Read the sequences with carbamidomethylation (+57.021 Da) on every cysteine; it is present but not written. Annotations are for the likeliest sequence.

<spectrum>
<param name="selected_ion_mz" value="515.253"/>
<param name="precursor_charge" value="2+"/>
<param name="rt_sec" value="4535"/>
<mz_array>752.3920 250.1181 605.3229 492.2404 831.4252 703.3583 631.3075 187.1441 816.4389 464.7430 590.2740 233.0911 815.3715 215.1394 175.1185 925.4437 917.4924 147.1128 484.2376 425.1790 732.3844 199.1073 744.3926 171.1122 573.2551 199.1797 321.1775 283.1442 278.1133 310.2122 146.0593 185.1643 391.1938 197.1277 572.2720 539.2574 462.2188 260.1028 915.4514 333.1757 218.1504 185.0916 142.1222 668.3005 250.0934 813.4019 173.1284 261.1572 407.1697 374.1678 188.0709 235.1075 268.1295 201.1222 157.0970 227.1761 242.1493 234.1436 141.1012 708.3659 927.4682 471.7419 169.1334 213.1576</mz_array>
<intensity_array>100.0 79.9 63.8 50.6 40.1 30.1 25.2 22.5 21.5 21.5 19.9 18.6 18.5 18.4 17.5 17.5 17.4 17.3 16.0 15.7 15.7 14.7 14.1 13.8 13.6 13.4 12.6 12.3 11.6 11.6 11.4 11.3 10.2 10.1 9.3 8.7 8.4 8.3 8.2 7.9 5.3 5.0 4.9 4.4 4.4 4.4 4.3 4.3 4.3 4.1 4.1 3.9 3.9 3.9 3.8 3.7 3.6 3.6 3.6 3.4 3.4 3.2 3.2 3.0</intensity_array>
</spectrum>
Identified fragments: y1 +R (175.1185); y3 +SE (391.1938); y4 +T (492.2404); y5 +L (605.3229); y6 +F (752.3920); y7 +Y (915.4514); b2 +NY (278.1133); b3 +F (425.1790); y3-NH3 (374.1678); b2-H2O (260.1028); b3-H2O (407.1697); a2 (250.1181)
Interpretation: NYFLTSER (0.99)
Molecular formula: C46H68N12O15
Intensity explained: 39%
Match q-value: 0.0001
Measured neutral mass: 1028.491 Da
Stretches of unproven order: S6-E7
Likely also present: LTLLQEDAK (2+, m/z 515.79): y1 (147.1128); b2 (215.1394); y2 (218.1504); y3 (333.1757); y4 (462.2188); y5 (590.2740); y6 (703.3583); y7 (816.4389); y8 (917.4924)

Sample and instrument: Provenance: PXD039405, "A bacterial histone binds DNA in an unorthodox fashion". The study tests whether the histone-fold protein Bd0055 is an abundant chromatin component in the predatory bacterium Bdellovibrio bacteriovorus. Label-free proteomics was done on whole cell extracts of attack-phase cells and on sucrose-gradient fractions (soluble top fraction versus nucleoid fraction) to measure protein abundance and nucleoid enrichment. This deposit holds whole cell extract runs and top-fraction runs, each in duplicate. Experimental condition: organism: Bdellovibrio bacteriovorus; material: cells; extract: whole cell extract; method: Q Exactive, HCD, 120 min gradient. Enzymatic digestion was performed using trypsin. Fragmentation was done with HCD.